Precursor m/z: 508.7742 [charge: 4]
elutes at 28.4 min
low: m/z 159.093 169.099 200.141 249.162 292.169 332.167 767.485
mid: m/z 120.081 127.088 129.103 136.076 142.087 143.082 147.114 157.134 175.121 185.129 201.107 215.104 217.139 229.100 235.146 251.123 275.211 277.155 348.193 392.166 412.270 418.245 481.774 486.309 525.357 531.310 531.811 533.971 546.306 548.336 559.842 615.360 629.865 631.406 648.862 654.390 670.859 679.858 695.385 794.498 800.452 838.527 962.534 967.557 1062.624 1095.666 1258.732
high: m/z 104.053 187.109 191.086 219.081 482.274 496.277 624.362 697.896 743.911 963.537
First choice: DVSMLPMYKEAIELHKK - high
Modifications: none | Elemental formula: C91H150N22O26S2 | Monoisotopic mass: 2031.0533 Da | Precursor error: +7.1 ppm | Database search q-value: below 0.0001 | Taxon: Nitratidesulfovibrio vulgaris | Neutral mass: 2031.068 Da | Residues whose order the peaks leave open: D1-V2, S3-M4
Labelled peaks: 147.114 (y1), 275.211 (y2), 412.270 (y3), 525.357 (y4), 654.390 (y5), 767.485 (y6), 838.527 (y7), 967.557 (y8), 1095.666 (y9), 548.336 (y9^2), 1258.732 (y10), 629.865 (y10^2), 695.385 (y11^2), 743.911 (y12^2), 496.277 (y12^3), 800.452 (y13^2), 533.971 (y13^3), 215.104 (b2), 129.103 (y1-H2O), 187.109 (a2), 157.134 (internal-AI-CO), 185.129 (internal-AI), 191.086 (internal-SM-CO), 201.107 (internal-PM-CO), 219.081 (internal-SM), 229.100 (internal-PM), 292.169 (internal-YK), 332.167 (internal-SML), 392.166 (internal-PMY), 104.053 (immonium M), 136.076 (immonium Y)

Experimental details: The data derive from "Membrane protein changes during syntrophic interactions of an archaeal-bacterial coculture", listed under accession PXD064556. Organisms in this study: Nitratidesulfovibrio vulgaris str. Hildenborough and Methanococcus maripaludis S2. Experimental condition: material: whole cells; medium: CCMA medium, anaerobic, 37 °C; time: stationary phase. The peptides result from digestion with trypsin. Acquisition: HCD on Orbitrap Exploris 480.